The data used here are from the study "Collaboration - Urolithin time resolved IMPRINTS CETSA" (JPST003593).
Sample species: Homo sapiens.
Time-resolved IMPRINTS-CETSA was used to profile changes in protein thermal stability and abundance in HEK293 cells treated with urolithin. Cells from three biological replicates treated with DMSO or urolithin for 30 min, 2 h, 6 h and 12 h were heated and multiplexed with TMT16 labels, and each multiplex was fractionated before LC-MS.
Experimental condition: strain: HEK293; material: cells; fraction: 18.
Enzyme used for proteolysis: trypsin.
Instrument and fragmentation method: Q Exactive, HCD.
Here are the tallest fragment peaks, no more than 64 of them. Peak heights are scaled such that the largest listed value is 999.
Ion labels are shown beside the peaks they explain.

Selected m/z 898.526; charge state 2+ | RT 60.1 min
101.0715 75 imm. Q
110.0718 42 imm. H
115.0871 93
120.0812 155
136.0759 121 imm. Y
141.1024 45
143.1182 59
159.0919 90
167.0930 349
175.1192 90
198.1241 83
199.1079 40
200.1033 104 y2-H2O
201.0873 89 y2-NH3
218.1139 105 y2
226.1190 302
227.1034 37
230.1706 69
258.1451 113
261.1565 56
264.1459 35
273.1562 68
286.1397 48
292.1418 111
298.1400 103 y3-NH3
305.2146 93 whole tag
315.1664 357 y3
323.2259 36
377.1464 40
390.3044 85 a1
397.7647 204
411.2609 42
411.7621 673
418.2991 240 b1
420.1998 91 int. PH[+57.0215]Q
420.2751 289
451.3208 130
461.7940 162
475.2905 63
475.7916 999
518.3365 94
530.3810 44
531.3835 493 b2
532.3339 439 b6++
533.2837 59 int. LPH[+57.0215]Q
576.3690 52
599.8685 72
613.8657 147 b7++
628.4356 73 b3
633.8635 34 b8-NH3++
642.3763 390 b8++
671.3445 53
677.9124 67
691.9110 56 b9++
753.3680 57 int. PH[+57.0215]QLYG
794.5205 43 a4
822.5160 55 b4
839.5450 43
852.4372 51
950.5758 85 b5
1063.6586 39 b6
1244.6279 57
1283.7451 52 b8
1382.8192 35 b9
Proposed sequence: [+304.2071]-LLPH[+57.0215]QLYGVVPQA, 0.90
Theoretical neutral mass: 1795.0317 Da
Explained intensity: 42%
Backbone bonds with an ion: 11 of 12
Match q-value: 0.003
Source protein: DNA repair protein XRCC1 (XRCC1, P18887)
Position in protein: 621-633
Protein's organism: Homo sapiens
Stretches of unproven order: Q12-A13